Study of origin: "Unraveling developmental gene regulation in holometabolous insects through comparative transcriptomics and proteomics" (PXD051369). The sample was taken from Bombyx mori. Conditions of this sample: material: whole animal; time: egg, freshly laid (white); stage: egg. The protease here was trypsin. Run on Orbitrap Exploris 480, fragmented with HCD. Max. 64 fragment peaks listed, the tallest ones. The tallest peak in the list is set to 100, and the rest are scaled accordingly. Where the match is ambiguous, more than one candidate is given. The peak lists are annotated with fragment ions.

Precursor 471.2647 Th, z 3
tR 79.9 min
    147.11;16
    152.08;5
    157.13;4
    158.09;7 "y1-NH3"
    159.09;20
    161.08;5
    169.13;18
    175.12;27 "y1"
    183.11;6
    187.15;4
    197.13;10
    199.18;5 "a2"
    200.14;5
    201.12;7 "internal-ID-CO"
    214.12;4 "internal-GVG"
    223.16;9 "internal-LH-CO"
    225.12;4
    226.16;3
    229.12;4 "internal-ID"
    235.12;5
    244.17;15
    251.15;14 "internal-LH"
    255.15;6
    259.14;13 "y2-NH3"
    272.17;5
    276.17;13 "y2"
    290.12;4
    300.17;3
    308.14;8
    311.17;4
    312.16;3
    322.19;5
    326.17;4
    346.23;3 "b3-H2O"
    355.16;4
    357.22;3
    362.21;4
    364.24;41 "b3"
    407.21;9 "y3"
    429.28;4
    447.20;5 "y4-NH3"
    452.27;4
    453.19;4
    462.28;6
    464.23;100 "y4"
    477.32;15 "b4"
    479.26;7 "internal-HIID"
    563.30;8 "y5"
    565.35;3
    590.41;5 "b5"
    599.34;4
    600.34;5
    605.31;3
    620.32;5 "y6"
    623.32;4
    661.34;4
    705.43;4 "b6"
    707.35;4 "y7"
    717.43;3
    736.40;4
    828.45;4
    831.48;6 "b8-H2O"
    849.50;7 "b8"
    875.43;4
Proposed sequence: LLHIIDSGVGMTR, 0.99
Mods: none
Elemental formula: C61H106N18O18S
Error: +4.9 ppm
Explained intensity: 59%
Cleavages seen: 10 of 12
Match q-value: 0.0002
Protein match: Endoplasmin-like protein (101743498, H9U396)
Position in protein: 151-163
Taxon: Bombyx mori
Observed mass: 1410.772 Da
Order not fixed by the main ion series: L1-H3